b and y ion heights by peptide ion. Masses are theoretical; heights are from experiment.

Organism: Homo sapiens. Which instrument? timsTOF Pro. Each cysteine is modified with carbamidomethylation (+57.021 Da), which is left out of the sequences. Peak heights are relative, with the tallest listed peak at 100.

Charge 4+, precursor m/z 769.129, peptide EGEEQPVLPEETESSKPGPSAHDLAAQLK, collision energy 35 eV
260.197 [66] [y2] 388.255 [100] [y3] 445.157 [49] [b4] 483.772 [59] [y9(2+)]
530.330 [55] [y5] 573.215 [61] [b5] 643.414 [64] [y6] 652.852 [83] [y13(2+)]
670.268 [47] [b6] 716.899 [83] [y14(2+)] 758.441 [56] [y7] 769.336 [73] [b7]
868.452 [20] [y17(2+)] 895.500 [32] [y8] 918.976 [56] [y18(2+)] 1048.019 [57] [y20(2+)]
1096.545 [80] [y21(2+)] 1153.087 [52] [y22(2+)] 1304.696 [8] [y13]

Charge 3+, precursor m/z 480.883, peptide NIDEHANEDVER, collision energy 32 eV
403.230 [76] [y3] 518.257 [15] [y4] 647.299 [43] [y5] 761.342 [73] [y6]
832.380 [100] [y7] 969.438 [55] [y8]

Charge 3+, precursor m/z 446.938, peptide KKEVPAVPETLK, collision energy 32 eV
361.245 [100] [y3] 485.308 [66] [b4] 490.287 [65] [y4] 587.340 [48] [y5]
653.398 [31] [b6] 686.408 [83] [y6]

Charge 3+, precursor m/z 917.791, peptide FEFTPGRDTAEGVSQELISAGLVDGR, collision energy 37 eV
277.118 [42] [b2] 347.167 [46] [y3] 424.187 [62] [b3] 446.236 [63] [y4]
500.793 [39] [y10(2+)] 525.234 [6] [b4] 559.320 [36] [y5] 565.314 [29] [y11(2+)]
616.341 [100] [y6] 629.344 [73] [y12(2+)] 654.796 [56] [b12(2+)] 672.859 [48] [y13(2+)]
687.378 [69] [y7] 704.331 [7] [b13(2+)] 747.847 [37] [b14(2+)] 750.904 [89] [y15(2+)]
774.410 [72] [y8] 811.876 [65] [b15(2+)] 835.410 [7] [b7] 876.397 [30] [b16(2+)]
887.495 [94] [y9] 932.939 [42] [b17(2+)] 950.437 [17] [b8] 989.481 [34] [b18(2+)]
1000.579 [29] [y10] 1032.997 [57] [b19(2+)] 1097.027 [44] [b21(2+)] 1114.069 [86] [y22(2+)]
1122.521 [35] [b10] 1129.621 [19] [y11] 1153.569 [35] [b22(2+)] 1203.103 [11] [b23(2+)]
1257.680 [38] [y12] 1344.712 [40] [y13] 1407.654 [26] [b13]